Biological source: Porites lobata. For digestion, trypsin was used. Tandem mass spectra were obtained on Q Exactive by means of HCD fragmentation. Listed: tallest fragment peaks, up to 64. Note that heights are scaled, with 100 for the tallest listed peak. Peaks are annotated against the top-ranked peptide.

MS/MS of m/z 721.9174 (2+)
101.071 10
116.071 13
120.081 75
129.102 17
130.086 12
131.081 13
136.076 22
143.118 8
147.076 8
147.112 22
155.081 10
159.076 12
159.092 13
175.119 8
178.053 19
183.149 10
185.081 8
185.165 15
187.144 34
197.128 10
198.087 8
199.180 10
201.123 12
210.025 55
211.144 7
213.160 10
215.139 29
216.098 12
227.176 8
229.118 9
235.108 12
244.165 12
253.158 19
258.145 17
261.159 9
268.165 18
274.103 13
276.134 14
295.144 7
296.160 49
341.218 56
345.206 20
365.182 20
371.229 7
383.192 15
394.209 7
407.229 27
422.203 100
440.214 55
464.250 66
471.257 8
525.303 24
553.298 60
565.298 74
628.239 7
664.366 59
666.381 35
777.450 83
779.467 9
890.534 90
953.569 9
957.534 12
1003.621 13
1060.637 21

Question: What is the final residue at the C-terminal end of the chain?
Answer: Lysine (K).

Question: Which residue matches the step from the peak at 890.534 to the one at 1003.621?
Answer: Here the gap is 113.087, a match for leucine or isoleucine (L/I) with its residue mass of 113.084.

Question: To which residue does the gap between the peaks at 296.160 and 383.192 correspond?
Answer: Observed 87.032, residue mass 87.032, matched to serine (S).

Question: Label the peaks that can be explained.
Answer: 422.20 [b5-H2O], 890.53 [y8], 777.45 [y7], 565.30 [y5], 464.25 [y4], 553.30 [b6], 664.37 [y6], 440.21 [b5], 296.16 [b3], 666.38 [b7], 407.23 [y3], 525.30 [a6], 136.08 [Imm-Y], 147.11 [y1], 1060.64 [y10], 365.18 [b4-H2O], 268.17 [a3], 129.10 [y1-H2O], 258.15 [SGL internal], 185.17 [LV-CO internal], 383.19 [b4], 131.08 [AS-CO internal], 1003.62 [y9], 216.10 [ASG internal], 201.12 [VT internal], 159.08 [AS internal], 130.09 [y1-NH3], 155.08 [GP internal], 199.18 [LL-CO internal], 101.07 [Imm-Q], 197.13 [a2], 213.16 [LV internal], 779.47 [b8], 198.09 [ASG-H2O internal], 227.18 [LL internal], 371.23 [SGLL internal]

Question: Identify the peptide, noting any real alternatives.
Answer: [Gln->pyro-Glu]-QLASGLLLVTGPYK - very strong, 99%

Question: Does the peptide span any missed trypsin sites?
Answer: It has none.

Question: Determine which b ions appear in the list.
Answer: b3, b4, b5, b6, b7 and b8.

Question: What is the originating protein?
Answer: Large ribosomal subunit protein eL6 (PLOB_00047455, A0ABN8PW50), residues 120 to 133.